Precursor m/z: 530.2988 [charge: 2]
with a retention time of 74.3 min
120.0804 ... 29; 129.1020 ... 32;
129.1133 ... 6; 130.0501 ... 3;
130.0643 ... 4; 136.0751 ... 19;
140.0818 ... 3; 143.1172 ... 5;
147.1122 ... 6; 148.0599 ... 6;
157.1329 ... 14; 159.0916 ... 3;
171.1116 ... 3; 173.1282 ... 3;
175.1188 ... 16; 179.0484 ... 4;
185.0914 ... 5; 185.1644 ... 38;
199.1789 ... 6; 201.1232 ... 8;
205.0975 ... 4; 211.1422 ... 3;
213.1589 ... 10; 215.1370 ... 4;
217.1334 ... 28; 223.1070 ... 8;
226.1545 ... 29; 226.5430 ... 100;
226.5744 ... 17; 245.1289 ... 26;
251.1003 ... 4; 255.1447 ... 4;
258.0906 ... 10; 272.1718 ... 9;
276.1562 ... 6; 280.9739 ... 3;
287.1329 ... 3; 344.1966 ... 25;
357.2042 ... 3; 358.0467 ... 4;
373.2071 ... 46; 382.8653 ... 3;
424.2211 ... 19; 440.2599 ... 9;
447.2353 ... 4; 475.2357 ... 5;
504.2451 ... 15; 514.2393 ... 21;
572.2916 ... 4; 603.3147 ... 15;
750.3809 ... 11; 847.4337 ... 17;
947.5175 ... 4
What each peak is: {"148.06": "y_1", "276.16": "y_2", "373.21": "y_3", "504.25": "y_4", "603.31": "y_5", "750.38": "y_6", "847.43": "y_7", "424.22": "y_7^2", "213.16": "b_2", "130.05": "y_1-18", "185.16": "a_2", "344.20": "internal PFV", "475.24": "internal PFVM", "572.29": "internal PFVMP", "120.08": "Imm-F"}
Interpretation: VLPFVMPKE
Certainty: confident, 99%
Could also be: none found
Modifications: none
Precursor mass error: -0.4 ppm
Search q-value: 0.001
Protein's organism: Fervidobacterium changbaicum
Cleavage: one end was not made by the enzyme
Stretches of unproven order: V1-L2

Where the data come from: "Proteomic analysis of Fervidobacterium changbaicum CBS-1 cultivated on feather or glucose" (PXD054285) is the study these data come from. The sample under study is from Fervidobacterium changbaicum. Bead-beating protein extraction, short SDS-PAGE migration, single band excision, cysteine alkylation, trypsin digestion; Exploris 480 data-dependent acquisition, label-free spectral counting. The sample: strain: CBS-1; genome: CP026721. Protease for the digest: trypsin. Data acquired on Orbitrap Exploris 480.